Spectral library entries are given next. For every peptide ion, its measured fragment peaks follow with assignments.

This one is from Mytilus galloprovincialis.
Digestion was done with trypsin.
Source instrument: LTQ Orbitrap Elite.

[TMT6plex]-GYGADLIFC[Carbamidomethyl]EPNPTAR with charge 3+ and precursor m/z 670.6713
120.081=0.250 [imm(F)] 133.043=0.035 [imm(C(cam))] 165.102=0.049 [y3-18^2+] 175.119=0.067 [y1] 212.103=0.059 [int(PN)] 217.098=0.025
230.170=0.054 [whole tag] 251.247=0.045 253.254=0.041 255.248=0.021 257.254=0.053 259.262=0.020
259.275=0.048 290.081=0.026 [int(C[Carbamidomethyl]E)] 308.107=0.020 [int(FC[Carbamidomethyl])] 330.179=0.024 [y3-17] 427.230=0.043 [y4-17] 444.256=0.085 [y4]
450.255=0.035 [b2] 507.276=0.041 [b3] 541.274=0.029 [y5-17] 550.319=0.028 [a4] 558.298=0.043 [y5] 578.311=0.049 [b4]
617.302=0.021 621.355=0.037 638.323=0.025 [y6-17] 655.352=0.320 [y6] 692.339=0.030 693.340=1.000 [b5]
778.429=0.059 [a6] 784.395=0.064 [y7] 806.425=0.313 [b6] 891.515=0.029 [a7] 919.508=0.052 [b7] 944.426=0.176 [y8]
1091.494=0.195 [y9] 1348.678=0.024 1479.002=0.024 1574.634=0.021
Reliability: near certain, 99%

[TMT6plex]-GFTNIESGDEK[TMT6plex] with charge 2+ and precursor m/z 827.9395
175.156=0.027 188.103=0.036 188.160=0.052 230.170=0.421 [whole tag] 253.254=0.753 255.249=0.223
255.261=1.000 257.255=0.365 259.262=0.232 259.274=0.825 287.192=0.098 [b1] 365.311=0.028
376.276=0.067 [y1] 406.265=0.091 [a2] 434.261=0.068 [b2] 505.319=0.146 [y2] 507.313=0.038 [a3] 535.307=0.071 [b3]
605.326=0.026 621.357=0.048 [a4] 649.350=0.275 [b4] 673.374=0.046 720.079=0.027 734.440=0.070 [a5]
762.435=0.058 [b5] 764.399=0.117 [y5] 891.476=0.048 [b6] 903.610=0.025 968.038=0.035 982.724=0.035
1025.067=0.042 1052.551=0.044 1114.640=0.040 1124.500=0.038 1150.560=0.126 [b9] 1340.063=0.039
1481.581=0.044 1498.751=0.063 1499.739=0.117 1517.597=0.040
Reliability: near certain, 99%

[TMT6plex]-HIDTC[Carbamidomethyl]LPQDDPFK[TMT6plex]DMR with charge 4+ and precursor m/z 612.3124
110.071=0.152 [imm(H)] 133.043=0.374 [imm(C(cam))] 143.118=0.099 175.119=0.250 [y1] 177.102=0.093 226.118=0.100 [int(PQ)]
229.165=0.120 230.170=0.574 [whole tag] 251.248=0.705 253.254=0.539 255.261=0.350 271.143=0.149
306.159=0.979 [y2] 339.234=0.168 [a1] 367.229=1.000 [b1] 376.276=0.121 405.711=0.109 456.173=0.142 [int(PQDD)]
480.312=0.143 [b2] 595.341=0.825 [b3] 668.395=0.091 [a4] 678.376=0.218 [b4-18] 695.519=0.084 696.388=0.387 [b4]
717.414=0.347 [int(DPFK[TMT6plex])] 765.411=0.218 828.425=0.345 [a5] 856.417=0.215 [b5] 866.453=0.154 868.447=0.185
1022.565=0.301 [y6] 1044.439=0.084 1079.852=0.092 1172.581=0.110 1302.047=0.109 1320.599=0.152
1323.606=0.175 1380.668=0.129 [y9] 1457.027=0.084 1926.021=0.096
Reliability: near certain, 99%